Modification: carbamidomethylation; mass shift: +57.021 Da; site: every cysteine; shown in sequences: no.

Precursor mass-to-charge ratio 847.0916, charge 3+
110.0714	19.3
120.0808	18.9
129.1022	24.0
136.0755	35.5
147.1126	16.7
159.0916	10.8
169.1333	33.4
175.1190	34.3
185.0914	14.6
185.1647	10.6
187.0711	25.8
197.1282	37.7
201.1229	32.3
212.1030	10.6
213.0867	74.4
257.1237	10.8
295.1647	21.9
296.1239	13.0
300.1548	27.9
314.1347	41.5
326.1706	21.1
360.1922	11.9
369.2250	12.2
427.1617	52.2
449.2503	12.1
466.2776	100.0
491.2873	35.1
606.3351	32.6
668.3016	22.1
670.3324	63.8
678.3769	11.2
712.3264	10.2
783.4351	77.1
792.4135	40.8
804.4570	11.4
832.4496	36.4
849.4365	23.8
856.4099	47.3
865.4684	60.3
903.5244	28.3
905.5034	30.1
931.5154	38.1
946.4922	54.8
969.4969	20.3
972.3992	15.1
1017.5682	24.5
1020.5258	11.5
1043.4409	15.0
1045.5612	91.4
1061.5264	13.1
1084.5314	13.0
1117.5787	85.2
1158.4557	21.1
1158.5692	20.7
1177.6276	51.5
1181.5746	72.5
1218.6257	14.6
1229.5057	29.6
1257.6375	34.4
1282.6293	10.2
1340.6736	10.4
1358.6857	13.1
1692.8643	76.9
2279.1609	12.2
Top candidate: VPPRPMPGVNPDTPDLWGM[+15.9949]PPPR (confidence 99%)
Mods: oxidation on M19 | Molecular formula: C114H175N31O31S2 | Mass error: +0.7 ppm | Bonds covered: 14 of 22 | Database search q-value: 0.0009 | Neutral mass: 2538.253 Da | Stretches of unproven order: V1-P2, P3-M6, P7-G8, P11-D12, G18-M19
Fragment assignments:
y1	175.1190
y3	369.2250
y4	466.2776
y6	670.3324
y7	856.4099
y8	969.4969
y9	1084.5314
y10	1181.5746
y11	1282.6293
b2	197.1282
b6	678.3769
b8	832.4496
b9	931.5154
b10	1045.5612
b12	1257.6375
b13	1358.6857
y4-NH3	449.2503
y6-CH4SO	606.3351
y7-CH4SO	792.4135
y8-CH4SO	905.5034
y9-CH4SO	1020.5258
y10-CH4SO	1117.5787
y11-CH4SO	1218.6257
b13-H2O	1340.6736
a2	169.1333
a8	804.4570
a9	903.5244
a10	1017.5682
PDT-H2O internal	296.1239
PDT internal	314.1347
PDL internal	326.1706
immonium W	159.0916

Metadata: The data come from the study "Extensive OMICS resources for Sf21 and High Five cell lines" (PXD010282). Species in the dataset: Spodoptera frugiperda and Trichoplusia ni. Sample details: strain: Sf21; material: cells; extract: tryptic peptides, high pH reversed-phase prefractionated; method: MaxQuant Andromeda peak list, HCD FTMS. The digesting enzyme was trypsin. Fragment peaks have been charge-reduced to 1+ wherever their charge could be determined.